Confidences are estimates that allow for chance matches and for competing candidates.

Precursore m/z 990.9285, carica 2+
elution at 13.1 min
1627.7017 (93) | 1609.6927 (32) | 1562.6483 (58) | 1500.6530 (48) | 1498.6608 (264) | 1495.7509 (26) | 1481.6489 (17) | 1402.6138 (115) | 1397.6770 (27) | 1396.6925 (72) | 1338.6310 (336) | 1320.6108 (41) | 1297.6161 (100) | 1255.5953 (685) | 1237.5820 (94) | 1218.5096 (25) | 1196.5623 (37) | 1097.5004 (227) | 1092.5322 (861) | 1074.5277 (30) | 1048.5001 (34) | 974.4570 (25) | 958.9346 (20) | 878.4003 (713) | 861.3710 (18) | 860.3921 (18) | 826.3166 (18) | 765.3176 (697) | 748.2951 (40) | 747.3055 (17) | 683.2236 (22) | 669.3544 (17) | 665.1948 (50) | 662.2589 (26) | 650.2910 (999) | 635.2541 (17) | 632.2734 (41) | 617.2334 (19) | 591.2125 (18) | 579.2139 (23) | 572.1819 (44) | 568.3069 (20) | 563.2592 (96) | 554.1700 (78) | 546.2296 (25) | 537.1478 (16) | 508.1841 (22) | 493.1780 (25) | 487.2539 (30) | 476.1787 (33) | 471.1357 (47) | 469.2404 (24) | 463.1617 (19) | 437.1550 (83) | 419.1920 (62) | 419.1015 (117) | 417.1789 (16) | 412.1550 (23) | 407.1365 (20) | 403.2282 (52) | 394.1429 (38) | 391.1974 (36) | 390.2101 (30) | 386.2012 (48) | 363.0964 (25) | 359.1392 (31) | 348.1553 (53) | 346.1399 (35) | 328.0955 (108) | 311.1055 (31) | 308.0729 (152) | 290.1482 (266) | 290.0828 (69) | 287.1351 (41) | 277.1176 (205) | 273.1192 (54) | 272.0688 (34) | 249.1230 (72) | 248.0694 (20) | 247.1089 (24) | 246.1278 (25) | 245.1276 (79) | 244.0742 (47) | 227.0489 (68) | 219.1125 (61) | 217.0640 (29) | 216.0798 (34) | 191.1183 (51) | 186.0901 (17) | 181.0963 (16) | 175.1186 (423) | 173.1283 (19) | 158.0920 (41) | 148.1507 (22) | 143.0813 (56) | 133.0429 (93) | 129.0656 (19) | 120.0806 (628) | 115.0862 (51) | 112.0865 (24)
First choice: AAFEC[Carbamidomethyl]M[Oxidation]YTLLDSC[Carbamidomethyl]LDR
Posterior probability: 0.99
Modifications: carbamidomethylation on C5, oxidation on M6 and carbamidomethylation on C13
Chemical formula: C83H129N21O29S3
Precursor mass error: -0.1 ppm
Matched intensity: 78%
Residues whose order the peaks leave open: C5-M6, T8-L9, L14-D15
Assigned peaks: 175.1186 (y1); 403.2282 (y3); 563.2592 (y4); 650.2910 (y5); 765.3176 (y6); 878.4003 (y7); 1092.5322 (y9); 1255.5953 (y10); 1562.6483 (y12); 143.0813 (b2); 290.1482 (b3); 419.1920 (b4); 158.0920 (y1-NH3); 273.1192 (y2-NH3); 386.2012 (y3-NH3); 546.2296 (y4-NH3); 747.3055 (y6-H2O); 748.2951 (y6-NH3); 860.3921 (y7-H2O); 861.3710 (y7-NH3); 974.4570 (y8-NH3); 1074.5277 (y9-H2O); 1237.5820 (y10-H2O); 1338.6310 (y11-CH4SO); 1498.6608 (y12-CH4SO); 1627.7017 (y13-CH4SO); 662.2589 (b6-CH4SO); 115.0862 (a2); 391.1974 (a4); 191.1183 (internal AF-CO); 219.1125 (internal AF); 248.0694 (internal SC[Carbamidomethyl]); 249.1230 (internal FE-CO); 277.1176 (internal FE); 308.0729 (internal C[Carbamidomethyl]M[Oxidation]); 311.1055 (internal M[Oxidation]Y); 348.1553 (internal AFE); 363.0964 (internal DSC[Carbamidomethyl]); 394.1429 (internal M[Oxidation]YT-H2O); 412.1550 (internal M[Oxidation]YT); 471.1357 (internal C[Carbamidomethyl]M[Oxidation]Y); 476.1787 (internal LDSC[Carbamidomethyl]); 508.1841 (internal AFEC[Carbamidomethyl]); 572.1819 (internal C[Carbamidomethyl]M[Oxidation]YT); 112.0865 (imm(R-NH3)); 120.0806 (imm(F)); 133.0429 (imm(C(cam)))

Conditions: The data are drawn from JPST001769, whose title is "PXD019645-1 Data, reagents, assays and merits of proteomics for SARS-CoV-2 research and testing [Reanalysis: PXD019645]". The data also served to build spectral libraries for DIA and PRM assays of SARS-CoV-2 proteins. The protein sample was treated with trypsin for digestion. Instrument for these spectra: Orbitrap Fusion Lumos.